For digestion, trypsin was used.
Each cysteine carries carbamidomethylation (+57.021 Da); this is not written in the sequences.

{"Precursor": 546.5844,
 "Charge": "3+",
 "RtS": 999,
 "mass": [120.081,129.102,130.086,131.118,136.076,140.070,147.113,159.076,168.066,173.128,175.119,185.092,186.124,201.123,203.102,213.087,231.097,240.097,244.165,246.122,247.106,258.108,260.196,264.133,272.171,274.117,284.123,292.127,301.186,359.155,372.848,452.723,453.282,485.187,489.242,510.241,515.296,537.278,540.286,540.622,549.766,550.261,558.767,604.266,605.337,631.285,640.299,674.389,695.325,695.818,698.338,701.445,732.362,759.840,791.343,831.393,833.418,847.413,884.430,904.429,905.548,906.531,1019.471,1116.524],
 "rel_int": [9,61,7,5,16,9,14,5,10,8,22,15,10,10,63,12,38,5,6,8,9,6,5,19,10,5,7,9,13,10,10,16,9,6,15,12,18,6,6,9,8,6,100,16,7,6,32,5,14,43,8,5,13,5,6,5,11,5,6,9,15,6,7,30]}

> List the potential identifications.
TEQYPDATKDEQGR
How sure: 0.99

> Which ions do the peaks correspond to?
- y1 +R, 175.12
- y4 +EQG, 489.24
- y5 +D, 604.27
- y6 +K, 732.36
- y7 +T, 833.42
- y8(2+) +A, 452.72
- y9 +D, 1019.47
- y9(2+), 510.24
- y10 +P, 1116.52
- y10(2+), 558.77
- y11(2+) +Y, 640.30
- b2 +TE, 231.10
- b3 +Q, 359.16
- y10-H2O(2+), 549.77
- y12-H2O(2+), 695.33
- y12-NH3(2+), 695.82
- y13-H2O(2+), 759.84
- b2-H2O, 213.09
- a2, 203.10
- internal EQ-H2O, 240.10
- internal EQ, 258.11
- internal QY-CO, 264.13
- internal PDA, 284.12
- internal QY, 292.13
- internal ATK, 301.19
- immonium Y, 136.08

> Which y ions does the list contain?
y1, y4, y5, y6, y7, y8, y9, y10 and y11.

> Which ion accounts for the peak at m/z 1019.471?
The ion y9 accounts for m/z 1019.471: the last 9 residues (DATKDEQGR), charge 1+.

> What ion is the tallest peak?
m/z 558.767 corresponds to y10(2+), i.e. the last 10 residues (PDATKDEQGR), charge 2+.

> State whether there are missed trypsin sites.
The missed-cleavage count is 1, with no cut after K9.